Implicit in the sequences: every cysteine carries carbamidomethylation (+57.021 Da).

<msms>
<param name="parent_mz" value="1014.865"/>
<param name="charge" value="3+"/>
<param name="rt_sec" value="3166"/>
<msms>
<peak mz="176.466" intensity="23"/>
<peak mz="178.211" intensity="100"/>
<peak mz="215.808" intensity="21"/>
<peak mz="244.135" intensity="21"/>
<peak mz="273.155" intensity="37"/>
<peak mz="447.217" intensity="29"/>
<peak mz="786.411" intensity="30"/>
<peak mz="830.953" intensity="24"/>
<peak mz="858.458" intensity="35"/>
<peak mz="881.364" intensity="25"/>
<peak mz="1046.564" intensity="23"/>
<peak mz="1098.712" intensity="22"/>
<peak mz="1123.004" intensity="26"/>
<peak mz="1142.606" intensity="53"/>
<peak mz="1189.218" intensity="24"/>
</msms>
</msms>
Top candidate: SGKVPTDPATISVSMVTTQGNIGLQLDNAK [60%]
Precursor neutral mass: 3041.573 Da
Fragment ions: 447.22 = y4 | 858.46 = y8 | 1142.61 = y11 +GNI | 786.41 = y15 2+ | 273.16 = b3 +SGK

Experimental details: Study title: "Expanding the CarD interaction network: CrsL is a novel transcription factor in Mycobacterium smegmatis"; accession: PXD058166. Sample source (organism): Mycolicibacterium smegmatis. The sample: material: cells; genotype: CarD-FLAG; treatment: anhydrotetracycline induction; dose: 1 ng/mL anhydrotetracycline; time: stationary phase (24 h); medium: Middlebrook 7H9 with 0.2% glycerol and 0.05% Tween 80; extract: anti-FLAG immunoprecipitation eluate. Cleavage enzyme: trypsin. Tandem mass spectra were obtained on Orbitrap Fusion Lumos by means of HCD fragmentation.